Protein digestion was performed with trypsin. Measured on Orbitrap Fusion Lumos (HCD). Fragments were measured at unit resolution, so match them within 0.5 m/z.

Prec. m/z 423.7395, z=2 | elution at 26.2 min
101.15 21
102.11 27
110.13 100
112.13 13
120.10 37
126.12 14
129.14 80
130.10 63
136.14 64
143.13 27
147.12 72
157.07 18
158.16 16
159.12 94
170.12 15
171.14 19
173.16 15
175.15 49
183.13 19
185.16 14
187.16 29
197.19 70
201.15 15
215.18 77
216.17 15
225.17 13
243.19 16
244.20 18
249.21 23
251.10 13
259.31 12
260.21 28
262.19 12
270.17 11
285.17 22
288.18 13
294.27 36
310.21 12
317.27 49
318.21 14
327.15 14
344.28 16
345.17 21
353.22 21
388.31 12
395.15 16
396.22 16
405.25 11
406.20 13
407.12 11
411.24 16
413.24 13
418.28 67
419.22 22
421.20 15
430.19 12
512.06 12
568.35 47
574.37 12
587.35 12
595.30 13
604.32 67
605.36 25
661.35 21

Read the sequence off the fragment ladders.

The precursor ion at m/z 423.7395 carries charge 2+, so its neutral mass is 845.464 Da.

y ions: C-terminus first, starting mass water plus a proton (19.018):
y1 147.12: +128.10 = K/Q
y2 260.21: +113.09 = L/I
y3 317.27: +57.06 = G
y4 418.28: +101.01 = T
y5 604.32: +186.04 = W
From the final y ion to the full peptide (MH+): 242.15 = a gap that fits E + L/I, or K/Q + N (order open)

Putting the steps together: {242.15}WTGL(K/Q). This is not a full sequence. Mass does not tell L from I, so L stands for either.

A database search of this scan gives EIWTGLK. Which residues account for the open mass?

242.15 = EI (calculated 242.127)
Peptide mass: 845.465 Da (calculated).

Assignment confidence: 0.98
Peak labels:
159.12: immonium W
129.14: y1-H2O
215.18: a2
147.12: y1
418.28: y4
604.32: y5
317.27: y3
260.21: y2
102.11: a1
605.36: y5 iso1
419.22: y4 iso1
243.19: b2
411.24: b3-H2O
225.17: b2-H2O
587.35: b5 or y5-NH3